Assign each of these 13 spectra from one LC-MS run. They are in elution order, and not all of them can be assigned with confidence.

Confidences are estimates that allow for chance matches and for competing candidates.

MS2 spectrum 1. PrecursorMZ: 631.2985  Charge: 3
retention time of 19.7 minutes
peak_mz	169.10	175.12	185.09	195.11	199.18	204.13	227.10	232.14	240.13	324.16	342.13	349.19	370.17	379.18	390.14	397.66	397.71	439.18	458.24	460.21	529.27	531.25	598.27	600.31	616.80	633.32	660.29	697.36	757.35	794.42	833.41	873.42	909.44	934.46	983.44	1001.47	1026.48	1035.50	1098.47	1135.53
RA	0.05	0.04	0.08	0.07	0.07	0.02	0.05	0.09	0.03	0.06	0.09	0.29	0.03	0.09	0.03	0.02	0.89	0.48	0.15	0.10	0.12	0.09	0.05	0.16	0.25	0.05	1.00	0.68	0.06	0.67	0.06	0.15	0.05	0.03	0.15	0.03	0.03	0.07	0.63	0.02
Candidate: no reliable match

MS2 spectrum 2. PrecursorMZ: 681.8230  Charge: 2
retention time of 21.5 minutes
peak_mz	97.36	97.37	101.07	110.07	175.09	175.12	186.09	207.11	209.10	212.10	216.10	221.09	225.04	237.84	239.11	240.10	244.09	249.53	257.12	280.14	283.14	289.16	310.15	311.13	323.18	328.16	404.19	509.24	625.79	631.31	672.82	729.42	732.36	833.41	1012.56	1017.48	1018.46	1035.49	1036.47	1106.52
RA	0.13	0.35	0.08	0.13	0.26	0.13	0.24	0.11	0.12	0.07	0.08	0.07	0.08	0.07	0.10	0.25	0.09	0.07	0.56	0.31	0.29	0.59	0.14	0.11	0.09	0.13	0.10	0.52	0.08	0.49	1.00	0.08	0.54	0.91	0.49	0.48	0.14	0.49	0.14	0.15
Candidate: none found

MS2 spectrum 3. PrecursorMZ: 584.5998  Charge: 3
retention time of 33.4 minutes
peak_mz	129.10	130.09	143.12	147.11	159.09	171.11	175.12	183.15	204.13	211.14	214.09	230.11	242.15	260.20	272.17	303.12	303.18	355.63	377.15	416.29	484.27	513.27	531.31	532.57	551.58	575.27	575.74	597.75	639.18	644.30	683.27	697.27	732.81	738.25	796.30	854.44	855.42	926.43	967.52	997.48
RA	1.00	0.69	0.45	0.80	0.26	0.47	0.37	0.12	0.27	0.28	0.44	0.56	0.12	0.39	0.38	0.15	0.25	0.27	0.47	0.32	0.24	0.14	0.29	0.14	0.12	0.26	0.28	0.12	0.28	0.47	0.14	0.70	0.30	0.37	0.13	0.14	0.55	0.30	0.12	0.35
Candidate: unknown

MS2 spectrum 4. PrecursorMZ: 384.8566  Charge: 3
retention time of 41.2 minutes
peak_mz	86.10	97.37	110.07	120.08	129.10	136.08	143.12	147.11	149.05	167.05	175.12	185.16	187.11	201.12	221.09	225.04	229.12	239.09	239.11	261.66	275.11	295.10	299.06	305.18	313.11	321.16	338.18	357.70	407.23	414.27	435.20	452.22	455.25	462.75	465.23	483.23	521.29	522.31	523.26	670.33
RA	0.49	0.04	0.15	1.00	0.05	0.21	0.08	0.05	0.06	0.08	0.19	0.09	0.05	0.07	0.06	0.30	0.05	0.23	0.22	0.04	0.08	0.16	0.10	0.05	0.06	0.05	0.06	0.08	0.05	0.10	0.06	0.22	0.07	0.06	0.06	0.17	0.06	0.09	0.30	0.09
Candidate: no peptide assigned

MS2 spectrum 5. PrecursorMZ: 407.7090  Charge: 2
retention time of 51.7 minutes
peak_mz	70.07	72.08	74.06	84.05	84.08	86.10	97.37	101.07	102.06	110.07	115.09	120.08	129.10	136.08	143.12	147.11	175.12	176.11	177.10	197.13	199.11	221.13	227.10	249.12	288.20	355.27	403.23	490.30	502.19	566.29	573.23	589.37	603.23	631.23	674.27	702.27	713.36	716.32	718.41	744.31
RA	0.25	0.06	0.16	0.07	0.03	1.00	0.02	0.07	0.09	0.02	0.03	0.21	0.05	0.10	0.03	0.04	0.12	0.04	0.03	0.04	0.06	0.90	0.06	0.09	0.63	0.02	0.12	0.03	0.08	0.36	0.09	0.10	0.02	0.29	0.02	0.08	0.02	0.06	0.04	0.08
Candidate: none found

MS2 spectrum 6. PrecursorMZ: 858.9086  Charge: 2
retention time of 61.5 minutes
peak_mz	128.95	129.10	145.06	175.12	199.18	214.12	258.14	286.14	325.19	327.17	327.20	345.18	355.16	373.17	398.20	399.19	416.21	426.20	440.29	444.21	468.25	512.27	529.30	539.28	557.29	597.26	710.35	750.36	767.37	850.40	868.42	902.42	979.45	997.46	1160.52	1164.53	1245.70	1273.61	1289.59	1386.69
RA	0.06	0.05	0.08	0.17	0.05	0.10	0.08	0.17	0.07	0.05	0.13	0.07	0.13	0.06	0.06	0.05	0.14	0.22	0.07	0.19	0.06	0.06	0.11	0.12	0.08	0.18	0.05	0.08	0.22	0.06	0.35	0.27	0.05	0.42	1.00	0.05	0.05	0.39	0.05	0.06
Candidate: unknown

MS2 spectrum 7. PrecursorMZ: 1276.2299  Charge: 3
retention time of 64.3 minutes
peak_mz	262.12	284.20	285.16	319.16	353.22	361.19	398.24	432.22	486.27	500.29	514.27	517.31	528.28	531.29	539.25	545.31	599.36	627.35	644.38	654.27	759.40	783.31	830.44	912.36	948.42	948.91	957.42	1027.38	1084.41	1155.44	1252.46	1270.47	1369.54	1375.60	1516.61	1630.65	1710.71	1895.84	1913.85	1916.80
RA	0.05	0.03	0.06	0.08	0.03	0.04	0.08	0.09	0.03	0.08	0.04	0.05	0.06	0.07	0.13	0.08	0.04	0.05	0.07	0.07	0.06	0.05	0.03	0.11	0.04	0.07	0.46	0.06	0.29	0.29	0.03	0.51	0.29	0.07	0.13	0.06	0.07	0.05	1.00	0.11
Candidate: none found

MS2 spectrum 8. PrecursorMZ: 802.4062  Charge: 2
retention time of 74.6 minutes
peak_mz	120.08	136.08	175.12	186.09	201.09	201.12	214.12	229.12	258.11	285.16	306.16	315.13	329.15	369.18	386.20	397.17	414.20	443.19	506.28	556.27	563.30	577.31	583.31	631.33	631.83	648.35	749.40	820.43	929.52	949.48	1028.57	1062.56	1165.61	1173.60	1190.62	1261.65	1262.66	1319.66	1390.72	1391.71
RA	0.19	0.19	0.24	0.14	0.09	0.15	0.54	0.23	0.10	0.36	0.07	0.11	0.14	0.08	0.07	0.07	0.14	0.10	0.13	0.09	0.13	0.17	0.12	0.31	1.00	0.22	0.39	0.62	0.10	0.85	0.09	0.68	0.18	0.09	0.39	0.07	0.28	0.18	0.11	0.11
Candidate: unknown

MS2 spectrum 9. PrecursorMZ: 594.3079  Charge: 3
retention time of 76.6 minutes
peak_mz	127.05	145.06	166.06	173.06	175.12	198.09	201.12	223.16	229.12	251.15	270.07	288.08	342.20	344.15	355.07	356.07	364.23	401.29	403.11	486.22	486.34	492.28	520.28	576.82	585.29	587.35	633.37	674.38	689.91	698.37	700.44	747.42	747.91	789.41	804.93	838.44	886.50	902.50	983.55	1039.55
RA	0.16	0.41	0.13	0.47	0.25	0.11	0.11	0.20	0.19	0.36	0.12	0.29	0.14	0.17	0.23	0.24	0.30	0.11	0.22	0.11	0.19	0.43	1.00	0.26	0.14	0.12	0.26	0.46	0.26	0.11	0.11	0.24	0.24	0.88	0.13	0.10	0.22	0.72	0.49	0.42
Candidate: none found
Several fragments fit a peptide of similar m/z: VAAEDVLVPGEDVVIVR (3+), giving y1 175.12; b5 486.22; y4 486.34; b6 585.29; b7 698.37; y6 700.44; y8 886.50; y9 983.55

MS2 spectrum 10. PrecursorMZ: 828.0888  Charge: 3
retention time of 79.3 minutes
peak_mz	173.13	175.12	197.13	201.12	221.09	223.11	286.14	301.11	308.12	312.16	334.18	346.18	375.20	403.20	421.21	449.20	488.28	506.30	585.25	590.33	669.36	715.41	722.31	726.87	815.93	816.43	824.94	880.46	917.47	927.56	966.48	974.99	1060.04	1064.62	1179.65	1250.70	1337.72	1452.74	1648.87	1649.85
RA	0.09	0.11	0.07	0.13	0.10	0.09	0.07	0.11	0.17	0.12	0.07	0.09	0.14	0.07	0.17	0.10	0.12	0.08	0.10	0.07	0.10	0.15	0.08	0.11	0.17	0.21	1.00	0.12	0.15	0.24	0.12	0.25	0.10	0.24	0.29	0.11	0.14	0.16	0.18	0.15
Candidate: none found

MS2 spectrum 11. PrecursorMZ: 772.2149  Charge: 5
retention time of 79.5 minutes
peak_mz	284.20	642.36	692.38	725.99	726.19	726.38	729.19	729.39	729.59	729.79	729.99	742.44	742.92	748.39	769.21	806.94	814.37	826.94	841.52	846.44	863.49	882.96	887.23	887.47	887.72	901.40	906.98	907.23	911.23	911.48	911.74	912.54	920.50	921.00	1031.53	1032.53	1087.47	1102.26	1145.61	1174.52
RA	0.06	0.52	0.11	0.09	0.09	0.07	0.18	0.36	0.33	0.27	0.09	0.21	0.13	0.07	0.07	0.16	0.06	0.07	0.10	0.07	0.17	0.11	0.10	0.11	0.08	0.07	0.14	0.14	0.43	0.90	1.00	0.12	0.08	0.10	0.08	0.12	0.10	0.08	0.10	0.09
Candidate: not identified

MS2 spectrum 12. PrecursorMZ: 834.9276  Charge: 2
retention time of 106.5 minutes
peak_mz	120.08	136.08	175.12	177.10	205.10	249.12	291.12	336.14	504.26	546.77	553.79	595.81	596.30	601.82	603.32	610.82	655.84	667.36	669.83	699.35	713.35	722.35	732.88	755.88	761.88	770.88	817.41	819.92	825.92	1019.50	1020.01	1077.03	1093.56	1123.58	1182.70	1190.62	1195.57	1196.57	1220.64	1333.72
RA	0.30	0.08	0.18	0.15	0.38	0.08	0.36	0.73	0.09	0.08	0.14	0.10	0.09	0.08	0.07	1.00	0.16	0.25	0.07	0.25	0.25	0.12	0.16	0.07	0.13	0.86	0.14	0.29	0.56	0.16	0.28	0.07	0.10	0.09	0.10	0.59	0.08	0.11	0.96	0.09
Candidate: no confident match

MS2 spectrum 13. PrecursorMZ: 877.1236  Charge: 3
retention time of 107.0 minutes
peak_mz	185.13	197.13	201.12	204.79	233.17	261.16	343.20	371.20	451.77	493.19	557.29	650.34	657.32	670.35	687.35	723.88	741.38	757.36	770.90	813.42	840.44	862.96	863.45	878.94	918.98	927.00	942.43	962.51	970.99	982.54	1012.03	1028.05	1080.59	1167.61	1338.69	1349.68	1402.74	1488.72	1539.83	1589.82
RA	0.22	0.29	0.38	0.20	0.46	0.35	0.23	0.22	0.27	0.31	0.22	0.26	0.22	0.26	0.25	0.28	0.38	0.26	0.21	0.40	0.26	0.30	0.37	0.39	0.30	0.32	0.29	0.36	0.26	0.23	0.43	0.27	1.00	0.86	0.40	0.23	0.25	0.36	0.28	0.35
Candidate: no peptide assigned

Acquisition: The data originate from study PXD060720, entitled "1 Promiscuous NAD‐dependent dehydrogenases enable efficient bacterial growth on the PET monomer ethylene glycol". Species sampled: Paracoccus denitrificans SD1. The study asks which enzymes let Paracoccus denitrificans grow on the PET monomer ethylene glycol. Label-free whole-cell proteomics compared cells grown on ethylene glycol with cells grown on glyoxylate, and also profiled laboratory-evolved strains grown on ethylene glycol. Conditions of this sample: material: cells. The digesting enzyme was trypsin. Measured on Orbitrap Exploris 480 (HCD).